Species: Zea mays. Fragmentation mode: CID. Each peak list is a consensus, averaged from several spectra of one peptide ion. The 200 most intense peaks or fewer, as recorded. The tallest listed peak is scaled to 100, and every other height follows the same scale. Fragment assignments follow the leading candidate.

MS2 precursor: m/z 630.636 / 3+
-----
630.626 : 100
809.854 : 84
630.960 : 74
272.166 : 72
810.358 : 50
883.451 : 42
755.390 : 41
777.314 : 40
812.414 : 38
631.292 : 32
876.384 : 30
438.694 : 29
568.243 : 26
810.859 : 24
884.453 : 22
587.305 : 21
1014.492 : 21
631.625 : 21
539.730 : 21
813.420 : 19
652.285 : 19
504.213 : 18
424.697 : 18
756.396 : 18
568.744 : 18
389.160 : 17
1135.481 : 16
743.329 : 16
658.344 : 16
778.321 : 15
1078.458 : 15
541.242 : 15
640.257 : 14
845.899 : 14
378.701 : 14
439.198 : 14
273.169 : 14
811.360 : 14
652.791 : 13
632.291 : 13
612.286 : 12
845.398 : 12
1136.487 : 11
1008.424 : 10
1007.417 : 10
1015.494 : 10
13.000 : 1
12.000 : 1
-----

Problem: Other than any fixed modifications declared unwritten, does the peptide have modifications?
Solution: Modifications to report: none.

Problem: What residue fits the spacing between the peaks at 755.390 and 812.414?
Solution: The separation is 57.024, consistent with glycine (G) at residue mass 57.021.

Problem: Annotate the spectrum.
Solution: y2 at 272.166, y5 at 587.305, y6 at 658.344, y7 at 755.390, y8 at 812.414, y9 at 883.451, y10 at 1014.492, y16(2+) at 845.398, b6 at 640.257, b7 at 777.314, b7(2+) at 389.160, b8 at 876.384, b8(2+) at 438.694, b9 at 1007.417, b9(2+) at 504.213, b10 at 1078.458, b10(2+) at 539.730, b11 at 1135.481, b11(2+) at 568.243, b13(2+) at 652.285, b16(2+) at 809.854, b15-18(2+) at 743.329, p(3+) at 630.626, int HVMA at 439.198, y2 13C at 273.169, b11(2+) 13C at 568.744, p(3+) 13C at 630.960, p(3+) 13C2 at 631.292, p(3+) 13C3 at 631.625, b13(2+) 13C at 652.791, y7 13C at 756.396, b7 13C at 778.321, b16(2+) 13C at 810.358, b16(2+) 13C2 at 810.859, b16(2+) 13C3 at 811.360, y8 13C at 813.420, y16(2+) 13C at 845.899, y9 13C at 884.453, b9 13C at 1008.424, y10 13C at 1015.494, b11 13C at 1136.487

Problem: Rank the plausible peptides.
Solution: AESSHQHVMAGPASLDPR
Assignment confidence: confident, 99%

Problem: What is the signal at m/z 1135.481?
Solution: That's b11 at m/z 1135.481, in other words the first 11 residues (AESSHQHVMAG), charge 1+.

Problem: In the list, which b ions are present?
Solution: b6, b7, b8, b9, b10, b11, b13 and b16.

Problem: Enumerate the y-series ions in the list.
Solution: y2, y5, y6, y7, y8, y9, y10 and y16.